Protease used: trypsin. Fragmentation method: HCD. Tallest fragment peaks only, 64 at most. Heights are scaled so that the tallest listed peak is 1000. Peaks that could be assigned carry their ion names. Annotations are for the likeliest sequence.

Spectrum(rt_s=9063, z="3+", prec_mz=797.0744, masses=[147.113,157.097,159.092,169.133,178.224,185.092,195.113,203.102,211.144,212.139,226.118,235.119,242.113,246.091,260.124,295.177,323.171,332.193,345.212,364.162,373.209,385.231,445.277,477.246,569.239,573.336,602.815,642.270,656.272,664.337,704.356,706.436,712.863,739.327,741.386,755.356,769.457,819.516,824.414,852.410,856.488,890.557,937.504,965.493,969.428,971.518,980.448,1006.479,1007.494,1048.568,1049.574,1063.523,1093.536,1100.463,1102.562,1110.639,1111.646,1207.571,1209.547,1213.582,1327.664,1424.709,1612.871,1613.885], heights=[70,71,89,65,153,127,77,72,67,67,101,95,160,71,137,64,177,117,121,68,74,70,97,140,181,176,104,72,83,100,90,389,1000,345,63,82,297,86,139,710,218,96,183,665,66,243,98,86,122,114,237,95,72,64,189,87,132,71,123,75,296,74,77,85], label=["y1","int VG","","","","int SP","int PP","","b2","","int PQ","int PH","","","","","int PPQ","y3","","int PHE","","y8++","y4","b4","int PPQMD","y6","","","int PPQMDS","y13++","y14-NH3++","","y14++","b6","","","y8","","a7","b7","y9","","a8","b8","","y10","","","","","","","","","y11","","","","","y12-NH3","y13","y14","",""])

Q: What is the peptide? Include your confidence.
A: IPHELC(mmts)LLPPQMDSPVGAINAK (99%)

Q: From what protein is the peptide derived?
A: Scm-like with four MBT domains protein 2 (Sfmbt2, Q5DTW2), residues 504 to 525.

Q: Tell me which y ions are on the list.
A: y1, y3, y4, y6, y8, y9, y10, y11, y13 and y14.

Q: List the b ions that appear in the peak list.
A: b2, b4, b6, b7 and b8.

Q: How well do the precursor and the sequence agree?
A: Calculated m/z 797.0741 implies an error of +0.4 ppm.